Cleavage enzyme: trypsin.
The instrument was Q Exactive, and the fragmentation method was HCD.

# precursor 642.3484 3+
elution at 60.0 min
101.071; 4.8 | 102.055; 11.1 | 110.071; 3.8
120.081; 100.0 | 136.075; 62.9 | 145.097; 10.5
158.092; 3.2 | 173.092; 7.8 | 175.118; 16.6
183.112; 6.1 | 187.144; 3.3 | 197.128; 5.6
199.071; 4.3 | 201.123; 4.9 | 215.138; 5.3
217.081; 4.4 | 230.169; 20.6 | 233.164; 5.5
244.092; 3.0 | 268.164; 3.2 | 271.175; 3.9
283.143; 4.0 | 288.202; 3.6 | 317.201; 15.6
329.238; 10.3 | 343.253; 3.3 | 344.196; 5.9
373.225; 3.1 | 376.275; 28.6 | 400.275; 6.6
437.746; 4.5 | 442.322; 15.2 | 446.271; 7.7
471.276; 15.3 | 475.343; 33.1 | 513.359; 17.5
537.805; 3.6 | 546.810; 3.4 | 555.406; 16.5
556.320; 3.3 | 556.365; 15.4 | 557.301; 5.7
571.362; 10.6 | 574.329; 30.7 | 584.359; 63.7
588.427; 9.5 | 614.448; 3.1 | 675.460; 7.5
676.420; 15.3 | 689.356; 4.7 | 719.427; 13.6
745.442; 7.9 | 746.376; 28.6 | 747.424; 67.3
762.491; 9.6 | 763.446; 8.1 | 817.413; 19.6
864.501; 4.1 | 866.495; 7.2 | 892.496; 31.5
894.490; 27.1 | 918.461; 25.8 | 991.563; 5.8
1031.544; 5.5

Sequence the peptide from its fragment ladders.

For the precursor at m/z 642.3484 in charge state 3+, the neutral mass is 1924.023 Da.

y ladder, read from the C-terminal end, beginning with water plus a proton (19.018):
y1 175.118: +156.100 = R
y2 288.202: +113.084 = L/I
y4 446.271: +158.069 = possibly A + S, or G + T
y5 574.329: +128.058 = Q
y6 689.356: +115.027 = D
y7 746.376: +57.020 = G
y8 817.413: +71.037 = A
y9 918.461: +101.048 = T
y10 1031.544: +113.083 = L/I
Spacing between the final y ion and MH+: 893.49 = a gap, not read here

b series | from N-terminus | start H+ (1.007):
b1 317.201: +316.194 = S with the terminal +229.16
b3 471.276: +154.075 = possibly G + P
b4 584.359: +113.083 = L/I
b5 747.424: +163.065 = Y
b6 894.490: +147.066 = F

Together the steps give [TMT6plex]-S[gap 154.075]LYFLTAGDQ[gap 158.069]LR, with each open stretch written as its mass. L stands for leucine or isoleucine, which have the same mass.

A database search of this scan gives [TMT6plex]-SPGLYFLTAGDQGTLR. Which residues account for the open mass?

Gap 154.075 -> PG (154.074)
Gap 158.069 -> GT (158.069)
Peptide mass: 1924.026 Da (calculated).

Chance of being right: 99%
Ion assignments: 175.118 -> y1, 288.202 -> y2, 446.271 -> y4, 574.329 -> y5, 689.356 -> y6, 746.376 -> y7, 817.413 -> y8, 918.461 -> y9, 1031.544 -> y10, 317.201 -> b1, 471.276 -> b3, 584.359 -> b4, 747.424 -> b5, 894.490 -> b6, 158.092 -> y1-NH3, 271.175 -> y2-NH3, 556.320 -> y5-H2O, 557.301 -> y5-NH3, 556.365 -> a4, 719.427 -> a5, 866.495 -> a6, 145.097 -> TA-CO internal, 173.092 -> TA internal, 187.144 -> LT-CO internal, 197.128 -> LT-H2O internal, 215.138 -> LT internal, 244.092 -> DQ internal, 268.164 -> PGL internal, 101.071 -> Q immonium, 120.081 -> F immonium, 136.075 -> Y immonium, 230.169 -> intact tag